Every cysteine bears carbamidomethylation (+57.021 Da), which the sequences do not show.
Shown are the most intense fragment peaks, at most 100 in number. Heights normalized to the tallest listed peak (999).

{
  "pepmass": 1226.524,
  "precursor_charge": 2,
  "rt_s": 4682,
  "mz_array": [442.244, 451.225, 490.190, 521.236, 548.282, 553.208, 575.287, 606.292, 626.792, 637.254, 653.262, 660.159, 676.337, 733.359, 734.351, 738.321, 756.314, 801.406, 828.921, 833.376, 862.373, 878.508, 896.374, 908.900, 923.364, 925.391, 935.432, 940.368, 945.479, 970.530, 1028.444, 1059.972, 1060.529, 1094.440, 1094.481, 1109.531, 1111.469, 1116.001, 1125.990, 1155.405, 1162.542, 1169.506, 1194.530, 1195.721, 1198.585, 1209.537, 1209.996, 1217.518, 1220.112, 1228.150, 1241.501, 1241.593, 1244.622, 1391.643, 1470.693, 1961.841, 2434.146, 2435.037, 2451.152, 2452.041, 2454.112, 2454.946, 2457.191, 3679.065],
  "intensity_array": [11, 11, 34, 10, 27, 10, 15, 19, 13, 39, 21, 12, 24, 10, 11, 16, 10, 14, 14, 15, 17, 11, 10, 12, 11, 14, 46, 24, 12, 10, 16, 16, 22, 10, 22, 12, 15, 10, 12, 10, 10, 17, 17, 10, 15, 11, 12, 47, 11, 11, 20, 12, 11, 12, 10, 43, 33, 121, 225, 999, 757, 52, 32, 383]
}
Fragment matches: y(5)+ 548.282; y(7)+ +AG 676.337; y(8)+ +G 733.359; y(14)+ 1470.693; y(19)+ 1961.841; b(5)+ 490.190; b(6)+ +F 637.254; b(7)+ +T 738.321; b(11)+ 1094.481; b(12)+ +M(+15.99) 1241.501; y(22)-H2O++ 1116.001; precursor-NH3++ 1217.518
Assignment: DSMGVFTDAGLM(+15.99)FESNGAGGTNTR selected as M+1 (confidence 0.75)
Measured neutral mass: 2451.033 Da (M+1 peak)

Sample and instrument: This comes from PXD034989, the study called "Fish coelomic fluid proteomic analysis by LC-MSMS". Cleaved with trypsin. The spectra were recorded on timsTOF Pro.